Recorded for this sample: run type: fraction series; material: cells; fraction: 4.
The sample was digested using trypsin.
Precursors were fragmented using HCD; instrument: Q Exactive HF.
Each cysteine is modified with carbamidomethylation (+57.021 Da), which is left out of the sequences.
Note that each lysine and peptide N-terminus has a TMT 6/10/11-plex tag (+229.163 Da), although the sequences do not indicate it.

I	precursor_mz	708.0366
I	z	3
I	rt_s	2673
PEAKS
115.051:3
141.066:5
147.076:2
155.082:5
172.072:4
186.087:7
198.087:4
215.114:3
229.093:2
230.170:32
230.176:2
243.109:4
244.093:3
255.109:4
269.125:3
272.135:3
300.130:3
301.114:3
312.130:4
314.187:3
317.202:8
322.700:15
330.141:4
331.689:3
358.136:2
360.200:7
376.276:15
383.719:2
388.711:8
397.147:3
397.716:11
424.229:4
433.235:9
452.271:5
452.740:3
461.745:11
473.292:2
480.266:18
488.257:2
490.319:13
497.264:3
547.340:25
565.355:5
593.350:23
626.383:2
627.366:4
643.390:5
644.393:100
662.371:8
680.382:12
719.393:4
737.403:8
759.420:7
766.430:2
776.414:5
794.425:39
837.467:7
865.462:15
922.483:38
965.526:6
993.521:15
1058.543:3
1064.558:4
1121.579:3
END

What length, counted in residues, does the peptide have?
20 amino acid residues.

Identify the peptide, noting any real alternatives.
SYLSGGAGAAGGGGADPGNK, 99%

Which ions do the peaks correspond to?
115.051 int. GG; 155.082 int. PG; 172.072 int. GN; 186.087 int. GGA; 229.093 int. GGGG; 230.170 cleaved tag; 243.109 int. GGAG; 244.093 int. GAD; 269.125 int. PGN; 301.114 int. GGAD; 314.187 y4-NH3 2+; 317.202 b1; 322.700 y4 2+; 376.276 y1; 452.271 a2; 473.292 y2-NH3; 480.266 b2; 490.319 y2; 547.340 y3; 565.355 a3; 593.350 b3; 626.383 y4-H2O; 627.366 y4-NH3; 644.393 y4; 662.371 b4-H2O; 680.382 b4; 719.393 b5-H2O; 737.403 b5; 759.420 y5; 766.430 a6; 776.414 b6-H2O; 794.425 b6; 837.467 a7; 865.462 b7; 922.483 b8; 965.526 a9; 993.521 b9; 1058.543 y10; 1064.558 b10; 1121.579 b11

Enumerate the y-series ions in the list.
y1, y2, y3, y4, y5 and y10.